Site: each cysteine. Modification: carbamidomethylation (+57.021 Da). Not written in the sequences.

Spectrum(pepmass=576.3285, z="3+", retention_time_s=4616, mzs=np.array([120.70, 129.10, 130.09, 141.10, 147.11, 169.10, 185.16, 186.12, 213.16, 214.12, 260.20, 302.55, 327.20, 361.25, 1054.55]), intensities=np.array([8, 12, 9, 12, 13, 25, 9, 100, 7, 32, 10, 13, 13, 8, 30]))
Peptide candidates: {"NVLVVIERNDDVTLK": "90%"}
Calculated monoisotopic mass: 1725.9625 Da | Error: +0.7 ppm | Intensity explained: 71% | Cleavages seen: 5 of 14 | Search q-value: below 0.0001
Interpreted peaks: y1-18 = 129.10 | y1-17 = 130.09 | y1 = 147.11 | internal-VL-28 = 185.16 | a2 = 186.12 | internal-VL = 213.16 | b2 = 214.12 | y2 = 260.20 | b3 = 327.20 | y3 = 361.25

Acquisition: Species of origin: Microbacterium sp. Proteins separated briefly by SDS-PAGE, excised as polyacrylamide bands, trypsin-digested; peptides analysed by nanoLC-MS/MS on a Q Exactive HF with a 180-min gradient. The sample: strain: Viu2A. Cleaved with trypsin. The instrument in this experiment was Q Exactive HF.